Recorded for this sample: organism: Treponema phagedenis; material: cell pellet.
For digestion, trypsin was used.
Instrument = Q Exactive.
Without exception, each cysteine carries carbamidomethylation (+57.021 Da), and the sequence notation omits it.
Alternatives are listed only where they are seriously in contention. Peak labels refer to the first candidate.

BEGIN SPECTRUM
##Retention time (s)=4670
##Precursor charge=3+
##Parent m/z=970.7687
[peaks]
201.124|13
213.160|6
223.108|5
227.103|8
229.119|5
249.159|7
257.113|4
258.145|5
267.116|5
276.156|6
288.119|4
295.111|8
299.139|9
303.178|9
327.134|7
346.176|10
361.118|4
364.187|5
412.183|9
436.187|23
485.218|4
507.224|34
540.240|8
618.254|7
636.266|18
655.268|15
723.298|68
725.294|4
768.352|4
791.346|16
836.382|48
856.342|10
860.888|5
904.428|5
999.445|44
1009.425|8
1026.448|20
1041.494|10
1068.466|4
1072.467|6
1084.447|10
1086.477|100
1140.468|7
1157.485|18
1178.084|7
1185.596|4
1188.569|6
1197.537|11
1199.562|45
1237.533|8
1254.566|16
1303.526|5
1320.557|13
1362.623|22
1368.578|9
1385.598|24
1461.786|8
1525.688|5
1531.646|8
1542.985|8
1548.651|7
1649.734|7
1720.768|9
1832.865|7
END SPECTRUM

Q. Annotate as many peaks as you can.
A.
ion	m/z
y9	1086.477
y6	723.298
y7	836.382
y10	1199.562
y8	999.445
y4	507.224
b13	1385.598
y3	436.187
y11	1362.623
y5	636.266
b12	1254.566
internal-PEGQQD	655.268
a2	201.124
b11	1197.537
internal-YIS-H2O	346.176
b10	1084.447
internal-YY-CO	299.139
b13-NH3	1368.578
internal-PEGQ	412.183
internal-MY	295.111
b14-NH3	1531.646
internal-PEGQQ	540.240
internal-PE	227.103
b12-NH3	1237.533
internal-YY	327.134
y5-H2O	618.254
b14	1548.651
y2	276.156
internal-YIS	364.187
b2	229.119
y2-H2O	258.145
y12	1525.688
internal-MY-CO	267.116
y9-H2O	1068.466
internal-SEA	288.119
b7	768.352
internal-EAC	361.118

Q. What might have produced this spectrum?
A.
1. DLPEGQQDSNLGMYYISYLSEACEK, 0.99

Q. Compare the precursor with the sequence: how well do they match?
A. Calc. m/z 970.7651, error +3.7 ppm.